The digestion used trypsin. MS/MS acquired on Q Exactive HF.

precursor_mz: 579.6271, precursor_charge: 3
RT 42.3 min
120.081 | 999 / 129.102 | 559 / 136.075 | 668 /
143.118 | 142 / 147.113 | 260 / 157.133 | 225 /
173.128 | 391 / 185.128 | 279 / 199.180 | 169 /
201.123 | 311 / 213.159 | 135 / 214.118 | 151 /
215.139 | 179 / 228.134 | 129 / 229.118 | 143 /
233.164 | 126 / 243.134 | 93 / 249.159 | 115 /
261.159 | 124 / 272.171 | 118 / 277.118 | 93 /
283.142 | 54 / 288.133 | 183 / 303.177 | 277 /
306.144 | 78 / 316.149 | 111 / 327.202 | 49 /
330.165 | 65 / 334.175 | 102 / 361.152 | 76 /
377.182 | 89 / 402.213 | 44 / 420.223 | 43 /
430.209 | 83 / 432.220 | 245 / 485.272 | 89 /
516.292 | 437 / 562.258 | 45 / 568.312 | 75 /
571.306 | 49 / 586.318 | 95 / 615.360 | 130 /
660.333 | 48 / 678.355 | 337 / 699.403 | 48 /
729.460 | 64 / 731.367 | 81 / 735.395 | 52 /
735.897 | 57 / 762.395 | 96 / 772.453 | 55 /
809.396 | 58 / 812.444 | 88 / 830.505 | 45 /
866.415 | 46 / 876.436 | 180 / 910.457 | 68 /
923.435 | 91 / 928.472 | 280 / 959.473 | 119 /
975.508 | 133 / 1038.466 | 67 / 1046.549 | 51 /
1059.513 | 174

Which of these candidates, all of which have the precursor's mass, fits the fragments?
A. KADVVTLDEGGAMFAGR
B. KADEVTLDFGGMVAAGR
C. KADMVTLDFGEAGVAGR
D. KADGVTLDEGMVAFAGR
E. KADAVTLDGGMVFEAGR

E, i.e. KADAVTLDGGMVFEAGR.

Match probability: 99%
Matched peaks: 303.177 y3, 432.220 y4, 678.355 y6, 809.396 y7, 866.415 y8, 923.435 y9, 1038.466 y10, 485.272 b5, 586.318 b6, 699.403 b7, 928.472 b10, 1059.513 b11, 562.258 y5-NH3, 568.312 b6-H2O, 910.457 b10-H2O, 330.165 int. TLD, 120.081 imm. F